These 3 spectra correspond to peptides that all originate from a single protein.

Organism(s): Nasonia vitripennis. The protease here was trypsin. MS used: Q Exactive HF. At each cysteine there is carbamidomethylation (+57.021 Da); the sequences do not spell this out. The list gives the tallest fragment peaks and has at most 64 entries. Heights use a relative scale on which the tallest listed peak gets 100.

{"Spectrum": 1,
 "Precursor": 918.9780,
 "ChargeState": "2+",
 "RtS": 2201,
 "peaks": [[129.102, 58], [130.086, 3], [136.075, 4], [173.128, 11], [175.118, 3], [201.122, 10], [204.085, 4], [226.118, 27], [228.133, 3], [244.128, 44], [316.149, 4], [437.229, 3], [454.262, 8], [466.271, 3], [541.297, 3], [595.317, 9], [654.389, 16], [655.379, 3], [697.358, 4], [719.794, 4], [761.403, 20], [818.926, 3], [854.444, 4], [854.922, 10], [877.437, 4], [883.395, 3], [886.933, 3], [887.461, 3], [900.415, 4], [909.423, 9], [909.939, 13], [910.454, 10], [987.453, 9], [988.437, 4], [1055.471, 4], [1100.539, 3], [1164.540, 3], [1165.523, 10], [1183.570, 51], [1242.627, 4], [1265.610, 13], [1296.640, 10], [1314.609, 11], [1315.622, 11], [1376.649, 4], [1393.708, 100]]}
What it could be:
  SLDKPLPVYNDEYRK (confident, 99%)
Fragment annotation: 129.102 = y1-H2O+, 130.086 = y1-NH3+, 136.075 = imm. Y, 173.128 = a2+, 201.122 = b2+, 244.128 = int(DK), 316.149 = b3+, 454.262 = int(LDKP), 466.271 = y3+, 541.297 = b5+, 595.317 = y4+, 654.389 = b6+, 697.358 = y11++, 761.403 = y12++, 818.926 = y13++, 910.454 = prec-NH3++, 987.453 = y7+, 1183.570 = y9+, 1242.627 = b11+, 1296.640 = y10+, 1393.708 = y11+

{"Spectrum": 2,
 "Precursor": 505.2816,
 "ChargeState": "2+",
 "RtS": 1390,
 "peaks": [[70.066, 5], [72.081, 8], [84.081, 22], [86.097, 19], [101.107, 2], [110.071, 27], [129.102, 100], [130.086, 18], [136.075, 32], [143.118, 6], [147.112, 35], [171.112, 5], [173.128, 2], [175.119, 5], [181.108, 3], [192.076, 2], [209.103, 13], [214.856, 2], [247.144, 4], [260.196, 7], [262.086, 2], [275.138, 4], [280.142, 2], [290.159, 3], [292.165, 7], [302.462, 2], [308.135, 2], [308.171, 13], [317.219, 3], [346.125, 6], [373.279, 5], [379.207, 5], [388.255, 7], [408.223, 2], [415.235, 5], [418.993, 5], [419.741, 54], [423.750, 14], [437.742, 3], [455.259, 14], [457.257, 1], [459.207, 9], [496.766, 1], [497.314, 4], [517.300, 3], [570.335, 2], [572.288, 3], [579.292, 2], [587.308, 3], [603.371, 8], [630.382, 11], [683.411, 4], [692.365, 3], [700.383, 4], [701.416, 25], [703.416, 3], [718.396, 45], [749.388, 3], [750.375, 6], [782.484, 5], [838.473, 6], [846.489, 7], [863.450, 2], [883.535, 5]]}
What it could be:
  YKDTELIK (confident, 99%)
Fragment annotation: 84.081 = imm. K-NH3, 86.097 = imm. L/I, 101.107 = imm. K, 129.102 = y1-H2O+, 130.086 = y1-NH3+, 136.075 = imm. Y, 147.112 = y1+, 260.196 = y2+, 275.138 = b2-NH3+, 292.165 = b2+, 346.125 = int(DTE), 373.279 = y3+, 415.235 = y7-NH3++, 423.750 = y7++, 459.207 = int(DTEL), 496.766 = prec-NH3++, 603.371 = y5+, 700.383 = y6-H2O+, 718.396 = y6+, 750.375 = b6+, 846.489 = y7+, 863.450 = b7+
Further peaks fit a co-eluting peptide: VAHALEAGLK, charge 2, m/z 504.80; its peaks: 171.112 = b2+, 308.171 = b3+, 317.219 = y3+, 379.207 = b4+, 388.255 = y4+, 517.300 = y5+, 630.382 = y6+, 701.416 = y7+, 749.388 = b8+, 838.473 = y8+

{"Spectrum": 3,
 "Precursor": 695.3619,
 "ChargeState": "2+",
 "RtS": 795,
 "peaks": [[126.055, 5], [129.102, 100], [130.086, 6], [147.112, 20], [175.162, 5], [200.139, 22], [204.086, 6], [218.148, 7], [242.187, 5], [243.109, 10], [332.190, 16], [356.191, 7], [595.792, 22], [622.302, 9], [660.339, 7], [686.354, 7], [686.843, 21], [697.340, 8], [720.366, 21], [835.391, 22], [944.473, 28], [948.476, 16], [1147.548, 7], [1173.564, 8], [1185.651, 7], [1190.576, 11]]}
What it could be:
  AKNQLDKMENAK (confident, 99%)
Fragment annotation: 129.102 = y1-H2O+, 130.086 = y1-NH3+, 147.112 = y1+, 200.139 = b2+, 218.148 = y2+, 243.109 = int(NQ), 332.190 = y3+, 356.191 = int(NQL), 595.792 = y10++, 622.302 = b11++, 686.354 = prec-H2O++, 686.843 = prec-NH3++, 720.366 = y6+, 835.391 = y7+, 948.476 = y8+, 1190.576 = y10+

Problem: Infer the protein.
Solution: La protein homolog (100121050, A0A7M7IYU5).

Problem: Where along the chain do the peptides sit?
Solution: SLDKPLPVYNDEYRK (144-158), YKDTELIK (230-237), AKNQLDKMENAK (259-270).

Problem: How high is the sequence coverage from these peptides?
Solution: Together they cover 35 out of 414 residues (8%).